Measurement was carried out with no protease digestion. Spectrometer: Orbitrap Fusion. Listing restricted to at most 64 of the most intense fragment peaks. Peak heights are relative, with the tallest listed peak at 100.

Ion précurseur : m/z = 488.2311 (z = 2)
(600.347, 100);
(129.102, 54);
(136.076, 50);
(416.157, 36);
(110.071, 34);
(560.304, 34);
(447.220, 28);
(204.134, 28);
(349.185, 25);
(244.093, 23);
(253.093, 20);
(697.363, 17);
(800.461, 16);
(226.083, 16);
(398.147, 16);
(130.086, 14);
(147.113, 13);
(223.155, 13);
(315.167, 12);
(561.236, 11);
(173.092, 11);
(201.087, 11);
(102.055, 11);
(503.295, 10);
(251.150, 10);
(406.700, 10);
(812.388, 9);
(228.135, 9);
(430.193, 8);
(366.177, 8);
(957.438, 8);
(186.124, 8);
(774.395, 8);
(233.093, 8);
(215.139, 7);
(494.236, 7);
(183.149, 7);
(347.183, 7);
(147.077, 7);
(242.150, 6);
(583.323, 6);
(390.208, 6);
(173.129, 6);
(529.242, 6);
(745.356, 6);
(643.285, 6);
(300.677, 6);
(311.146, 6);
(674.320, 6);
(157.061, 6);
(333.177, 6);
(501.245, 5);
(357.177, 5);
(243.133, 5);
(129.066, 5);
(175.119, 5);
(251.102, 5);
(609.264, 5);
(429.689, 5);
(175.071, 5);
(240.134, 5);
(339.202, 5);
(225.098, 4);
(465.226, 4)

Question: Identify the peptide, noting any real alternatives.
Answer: YDHINEGK
Posterior probability: 99%
Not ruled out: -

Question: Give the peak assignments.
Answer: 102.055: E immonium | 110.071: H immonium | 129.102: y1-H2O | 130.086: y1-NH3 | 136.076: Y immonium | 147.113: y1 | 186.124: y2-H2O | 204.134: y2 | 223.155: int HI-CO | 225.098: int DH-CO | 226.083: int NE-H2O | 228.135: int IN | 244.093: int NE | 251.102: a2 | 251.150: int HI | 253.093: int DH | 315.167: y3-H2O | 333.177: y3 | 349.185: y6++ | 357.177: int INE | 366.177: int DHI | 398.147: b3-H2O | 406.700: y7++ | 416.157: b3 | 430.193: y4-NH3 | 447.220: y4 | 494.236: int HINE | 501.245: a4 | 529.242: b4 | 560.304: y5 | 643.285: b5 | 697.363: y6 | 812.388: y7

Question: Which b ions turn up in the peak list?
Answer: b3, b4 and b5.

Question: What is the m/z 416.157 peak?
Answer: mz=416.157; ion=b3; description=the first 3 residues (YDH), charge 1+

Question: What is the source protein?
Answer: Cytochrome b-c1 complex subunit 9 (UQCR10, Q9UDW1), residues 44 to 51.